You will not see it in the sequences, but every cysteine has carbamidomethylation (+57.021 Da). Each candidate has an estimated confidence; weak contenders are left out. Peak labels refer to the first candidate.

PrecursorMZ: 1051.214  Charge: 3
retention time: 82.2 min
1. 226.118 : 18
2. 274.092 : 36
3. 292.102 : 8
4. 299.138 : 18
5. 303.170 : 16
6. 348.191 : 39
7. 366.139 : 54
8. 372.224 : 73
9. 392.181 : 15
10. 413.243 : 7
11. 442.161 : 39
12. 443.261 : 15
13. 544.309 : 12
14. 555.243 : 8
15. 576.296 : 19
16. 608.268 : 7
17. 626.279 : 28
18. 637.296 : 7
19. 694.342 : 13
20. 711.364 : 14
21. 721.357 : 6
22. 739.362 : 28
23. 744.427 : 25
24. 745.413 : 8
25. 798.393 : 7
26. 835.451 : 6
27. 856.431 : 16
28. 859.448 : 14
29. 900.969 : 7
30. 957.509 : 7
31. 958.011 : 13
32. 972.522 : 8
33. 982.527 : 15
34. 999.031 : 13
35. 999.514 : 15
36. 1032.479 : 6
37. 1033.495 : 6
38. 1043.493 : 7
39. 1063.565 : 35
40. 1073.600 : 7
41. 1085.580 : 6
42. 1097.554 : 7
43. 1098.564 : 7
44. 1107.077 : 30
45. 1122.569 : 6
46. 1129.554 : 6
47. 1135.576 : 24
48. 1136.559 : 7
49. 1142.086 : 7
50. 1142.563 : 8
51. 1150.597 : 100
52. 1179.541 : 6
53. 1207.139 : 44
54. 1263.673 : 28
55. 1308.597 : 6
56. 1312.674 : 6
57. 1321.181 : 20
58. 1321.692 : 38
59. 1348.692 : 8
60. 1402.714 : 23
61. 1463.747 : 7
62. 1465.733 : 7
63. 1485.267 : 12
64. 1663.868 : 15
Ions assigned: 372.224 y3 +PQK; 443.261 y4 +A; 544.309 y5 +T; 744.427 y7 +TV; 859.448 y8 +D; 972.522 y9 +L; 1663.868 y15; 900.969 y16^2+ +H; 957.509 y17^2+ +I; 1063.565 y19^2+ +PD; 1107.077 y20^2+ +S; 1150.597 y21^2+ +S; 1207.139 y22^2+ +I; 1263.673 y23^2+ +L; 1321.181 y24^2+ +D; 1402.714 y25^2+ +Y; 348.191 b3 +ALY; 626.279 b5 +YD; 739.362 b6 +L; 1098.564 y20-17^2+; 1142.086 y21-17^2+; 1312.674 y24-17^2+; 608.268 b5-18; 721.357 b6-18; 711.364 a6; 226.118 PQ internal; 392.181 YDL internal; 442.161 YYD internal; 555.243 LYYD internal; 958.011 y17^2+ isotope; 1321.692 y24^2+ isotope
Call: ALYYDLISSPDIHGTYKELLDTVTAPQK (prob. 99%)
Modified residues: none
Formula: C144H223N33O46
Theoretical neutral mass: 3150.6125 Da
Explained intensity: 65%
Bonds covered: 16 of 27
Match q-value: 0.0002
Taxon: Homo sapiens
Measured neutral mass: 3150.620 Da
Stretches of unproven order: A1-Y3, P10-D11, G14-L19, T22-V23, P26-K28

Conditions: The origin of the sample is Homo sapiens. Sample conditions: material: depleted plasma; time: baseline; treatment: none (pre-treatment); clinical group: axial spondyloarthritis, responder. enzyme=trypsin. Data acquired on Q Exactive HF.